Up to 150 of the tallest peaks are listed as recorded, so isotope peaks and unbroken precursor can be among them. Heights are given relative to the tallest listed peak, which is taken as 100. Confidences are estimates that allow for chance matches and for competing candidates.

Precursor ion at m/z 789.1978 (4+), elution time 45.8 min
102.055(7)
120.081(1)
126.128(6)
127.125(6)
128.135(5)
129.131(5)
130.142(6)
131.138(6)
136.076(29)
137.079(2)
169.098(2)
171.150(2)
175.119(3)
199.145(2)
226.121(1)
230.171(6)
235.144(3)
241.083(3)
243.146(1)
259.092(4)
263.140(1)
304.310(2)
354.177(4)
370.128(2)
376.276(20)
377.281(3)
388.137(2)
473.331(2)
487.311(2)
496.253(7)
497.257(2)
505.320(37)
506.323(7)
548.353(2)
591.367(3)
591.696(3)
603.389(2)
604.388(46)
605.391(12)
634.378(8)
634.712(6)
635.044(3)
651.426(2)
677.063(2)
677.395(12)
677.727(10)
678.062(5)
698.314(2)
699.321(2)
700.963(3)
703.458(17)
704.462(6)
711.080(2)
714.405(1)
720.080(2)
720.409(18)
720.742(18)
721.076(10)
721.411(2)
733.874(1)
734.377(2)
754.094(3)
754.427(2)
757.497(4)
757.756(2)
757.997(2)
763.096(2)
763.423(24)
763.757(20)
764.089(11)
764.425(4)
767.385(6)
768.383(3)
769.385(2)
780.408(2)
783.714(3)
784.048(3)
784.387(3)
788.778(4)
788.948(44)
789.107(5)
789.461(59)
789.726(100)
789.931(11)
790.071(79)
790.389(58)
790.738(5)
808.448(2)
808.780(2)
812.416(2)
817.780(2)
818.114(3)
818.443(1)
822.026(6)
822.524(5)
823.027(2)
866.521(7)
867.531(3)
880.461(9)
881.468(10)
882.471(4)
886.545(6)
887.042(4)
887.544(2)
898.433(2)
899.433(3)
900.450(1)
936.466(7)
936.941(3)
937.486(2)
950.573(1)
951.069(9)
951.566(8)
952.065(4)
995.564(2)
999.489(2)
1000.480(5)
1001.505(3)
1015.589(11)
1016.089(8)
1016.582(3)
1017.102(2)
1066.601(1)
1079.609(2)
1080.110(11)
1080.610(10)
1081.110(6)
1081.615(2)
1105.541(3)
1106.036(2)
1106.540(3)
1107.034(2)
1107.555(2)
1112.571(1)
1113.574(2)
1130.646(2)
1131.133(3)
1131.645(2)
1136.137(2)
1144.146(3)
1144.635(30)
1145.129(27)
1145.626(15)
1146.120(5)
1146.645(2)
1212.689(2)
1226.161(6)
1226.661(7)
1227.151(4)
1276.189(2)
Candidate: (+229.16)-K(+229.16)K(+229.16)VEEVLEEEEEEYVVEK(+229.16)
Match confidence: very high
Modifications: a TMT 6/10/11-plex tag on the N-terminus, a TMT 6/10/11-plex tag on K1, a TMT 6/10/11-plex tag on K2 and a TMT 6/10/11-plex tag on K18
Formula: C130[13C]16H237N25[15N]4O46
Theoretical neutral mass: 3152.7516 Da
Precursor mass error: +3.3 ppm
Intensity explained: 55%
Bond coverage: 14 of 17
Order not fixed by the main ion series: K1-K2, V3-E5
Identified fragments: 376.276 (y1 +K(+229.16)), 505.320 (y2 +E), 604.388 (y3 +V), 703.458 (y4 +V), 866.521 (y5 +Y), 995.564 (y6 +E), 1105.541 (y16^2), 651.426 (b5^2), 700.963 (b6^2 +V), 757.497 (b7^2 +L), 822.026 (b8^2 +E), 548.353 (b8^3), 886.545 (b9^2 +E), 591.367 (b9^3), 951.069 (b10^2 +E), 634.378 (b10^3), 1015.589 (b11^2 +E), 677.395 (b11^3), 1080.110 (b12^2 +E), 720.409 (b12^3), 1144.635 (b13^2 +E), 763.423 (b13^3), 1226.161 (b14^2 +Y), 817.780 (b14^3), 487.311 (y2-18), 171.150 (internal VV-28), 199.145 (internal VV), 235.144 (internal YV-28), 241.083 (internal EE-18), 259.092 (internal EE), 263.140 (internal YV), 370.128 (internal EEE-18), 388.137 (internal EEE), 102.055 (imm. E), 136.076 (imm. Y), 230.171 (whole tag), 126.128 (reporter ion), 127.125 (reporter ion), 128.135 (reporter ion), 129.131 (reporter ion), 130.142 (reporter ion), 131.138 (reporter ion), 137.079 (imm. Y M+1), 377.281 (y1 M+1), 506.323 (y2 M+1), 591.696 (b9^3 M+1), 605.391 (y3 M+1), 634.712 (b10^3 M+1), 635.044 (b10^3 M+2), 677.727 (b11^3 M+1), 678.062 (b11^3 M+2), 704.462 (y4 M+1), 720.742 (b12^3 M+1), 721.076 (b12^3 M+2), 721.411 (b12^3 M+3), 757.997 (b7^2 M+1), 763.757 (b13^3 M+1), 764.089 (b13^3 M+2), 764.425 (b13^3 M+3), 818.114 (b14^3 M+1), 818.443 (b14^3 M+2), 822.524 (b8^2 M+1), 823.027 (b8^2 M+2), 867.531 (y5 M+1), 887.042 (b9^2 M+1), 887.544 (b9^2 M+2), 951.566 (b10^2 M+1), 952.065 (b10^2 M+2), 1016.089 (b11^2 M+1), 1016.582 (b11^2 M+2), 1080.610 (b12^2 M+1), 1081.110 (b12^2 M+2), 1081.615 (b12^2 M+3), 1106.036 (y16^2 M+1), 1106.540 (y16^2 M+2), 1107.034 (y16^2 M+3), 1145.129 (b13^2 M+1), 1145.626 (b13^2 M+2), 1146.120 (b13^2 M+3), 1226.661 (b14^2 M+1)

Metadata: Derived from Rattus norvegicus. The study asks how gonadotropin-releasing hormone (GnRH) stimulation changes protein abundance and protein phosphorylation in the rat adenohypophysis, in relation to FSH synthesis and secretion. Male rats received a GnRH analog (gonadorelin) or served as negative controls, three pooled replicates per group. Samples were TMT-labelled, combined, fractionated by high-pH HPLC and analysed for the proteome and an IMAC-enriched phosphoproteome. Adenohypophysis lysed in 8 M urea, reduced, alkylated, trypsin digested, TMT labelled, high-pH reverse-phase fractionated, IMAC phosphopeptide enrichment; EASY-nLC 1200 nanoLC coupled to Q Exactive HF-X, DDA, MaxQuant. Sample conditions: material: adenohypophysis; multiplexed conditions: negative control and GnRH (gonadorelin) treated. Protein digestion was performed with trypsin. MS2 fragmentation method: HCD.